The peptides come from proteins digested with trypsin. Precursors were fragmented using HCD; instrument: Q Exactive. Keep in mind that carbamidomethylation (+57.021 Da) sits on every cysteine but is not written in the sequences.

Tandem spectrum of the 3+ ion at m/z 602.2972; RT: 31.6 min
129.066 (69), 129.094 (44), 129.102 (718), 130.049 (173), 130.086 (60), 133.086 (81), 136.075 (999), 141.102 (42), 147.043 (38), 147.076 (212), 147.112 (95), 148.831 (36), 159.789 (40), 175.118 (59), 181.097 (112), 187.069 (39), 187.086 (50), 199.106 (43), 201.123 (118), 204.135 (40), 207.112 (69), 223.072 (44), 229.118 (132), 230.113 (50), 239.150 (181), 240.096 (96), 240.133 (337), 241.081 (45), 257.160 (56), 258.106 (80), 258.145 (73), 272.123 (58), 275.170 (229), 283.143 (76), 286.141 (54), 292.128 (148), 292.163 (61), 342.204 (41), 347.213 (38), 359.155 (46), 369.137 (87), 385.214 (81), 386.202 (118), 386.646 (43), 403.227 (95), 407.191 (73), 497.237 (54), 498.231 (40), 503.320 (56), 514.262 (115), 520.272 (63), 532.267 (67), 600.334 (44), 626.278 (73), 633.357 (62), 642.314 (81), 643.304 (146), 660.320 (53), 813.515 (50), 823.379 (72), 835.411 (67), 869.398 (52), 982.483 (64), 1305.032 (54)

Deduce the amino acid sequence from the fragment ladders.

The precursor at m/z 602.2972 with charge 3+ has a neutral mass of 1803.870 Da.

y series, read from the C-terminus, starting from water plus a proton (19.018):
y1 147.076: +128.058 = Q
y2 275.170: +128.094 = K
y3 403.227: +128.057 = Q
y4 532.267: +129.040 = E
y5 660.320: +128.053 = Q
y6 823.379: +163.059 = Y
Subtract the last y ion from the whole peptide (MH+): 981.50 = an open gap

b series, N-terminal residue first, counted from a proton (1.007):
b2 292.163: +291.156 = tentatively K + Y, order unknown
b3 407.191: +115.028 = D
b4 520.272: +113.081 = L/I
b5 633.357: +113.085 = L/I
b7 835.411: +202.054 = tentatively D + S, order unknown
b8 982.483: +147.072 = F

So far the sequence reads [291.156 Da]DLL[202.054 Da]FYQEQKQ, with masses in place of the unread parts. Any L could be I.

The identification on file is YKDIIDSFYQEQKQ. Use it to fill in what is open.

291.156: YK, 291.158 by calculation
202.054: DS, 202.059 by calculation
The whole peptide comes to 1803.868 Da, against 1803.870 measured.

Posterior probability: 99%
Matched peaks: 129.066 = y1-H2O | 130.049 = y1-NH3 | 136.075 = imm. Y | 147.076 = y1 | 201.123 = int(DI-CO) | 229.118 = int(DI) | 230.113 = int(QE-CO) | 240.096 = int(QE-H2O) | 257.160 = y2-H2O | 258.106 = int(QE) | 258.145 = y2-NH3 | 275.170 = y2 | 292.128 = int(YQ) | 292.163 = b2 | 385.214 = y3-H2O | 386.202 = y3-NH3 | 403.227 = y3 | 407.191 = b3 | 514.262 = y4-H2O | 520.272 = b4 | 532.267 = y4 | 633.357 = b5 | 642.314 = y5-H2O | 643.304 = y10^2 | 660.320 = y5 | 823.379 = y6 | 835.411 = b7 | 982.483 = b8